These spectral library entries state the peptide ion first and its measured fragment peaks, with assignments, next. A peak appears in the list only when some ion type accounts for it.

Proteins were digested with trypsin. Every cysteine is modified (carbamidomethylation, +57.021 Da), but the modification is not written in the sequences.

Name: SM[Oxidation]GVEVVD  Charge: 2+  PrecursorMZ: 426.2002
233.118	42	y2+
235.076	62	b2+
286.142	22	int(GVE)
292.103	100	b3+
304.134	30	int(M[Oxidation]GV)
363.174	61	a4+
373.157	30	b4-H2O+
391.164	39	b4+
456.215	29	b5-CH4SO+
502.188	31	b5-H2O+
520.209	45	b5+
555.278	39	b6-CH4SO+
591.288	32	a6+
601.268	41	b6-H2O+
619.273	26	b6+
Confidence in the match: near certain, 99%

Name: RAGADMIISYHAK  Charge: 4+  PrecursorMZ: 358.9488
211.128	16	b2-NH3+
218.157	15	y2+
268.148	18	b3-NH3+
285.173	29	b3+
328.213	37	a4+
339.190	11	b4-NH3+
355.208	13	y3+
356.209	31	b4+
370.155	36	int(SYH-H2O)
388.167	38	int(SYH)
454.204	11	b5-NH3+
471.233	100	b5+
473.250	17	y8-NH3++
518.277	13	y4+
574.277	11	a6+
602.268	13	b6+
605.292	35	y5+
718.392	12	y6+
Confidence in the match: near certain, 99%

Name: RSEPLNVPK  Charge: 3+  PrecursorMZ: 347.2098
227.119	18	b2-NH3+
244.142	21	b2+
244.165	61	y2+
345.190	60	a3+
355.174	15	b3-H2O+
373.183	100	b3+
440.256	18	y4-NH3+
457.281	32	y4+
470.241	54	b4+
553.342	11	y5-NH3+
555.323	21	a5+
570.365	11	y5+
583.311	11	b5+
697.346	14	b6+
Confidence in the match: near certain, 99%

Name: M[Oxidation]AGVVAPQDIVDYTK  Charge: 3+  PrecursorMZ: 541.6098
86.096	46	imm L/I
129.105	19	y1-H2O+
130.090	20	y1-NH3+
219.077	40	b2+
226.117	37	int(PQ)
276.104	19	b3+
341.145	81	int(PQD)
347.178	31	a4+
375.174	44	b4+
378.165	19	int(VDY)
411.225	40	y3+
474.251	40	b5+
481.277	46	b6-CH4SO+
517.285	37	a6+
526.261	62	y4+
531.272	26	y9-NH3++
539.768	34	y9++
545.278	99	b6+
625.320	100	y5+
668.326	26	int(PQDIVD)
738.407	50	y6+
835.415	29	y7-H2O+
853.431	84	y7+
885.407	28	b9+
964.459	46	y8-NH3+
981.484	25	y8+
1078.566	28	y9+
Confidence in the match: near certain, 99%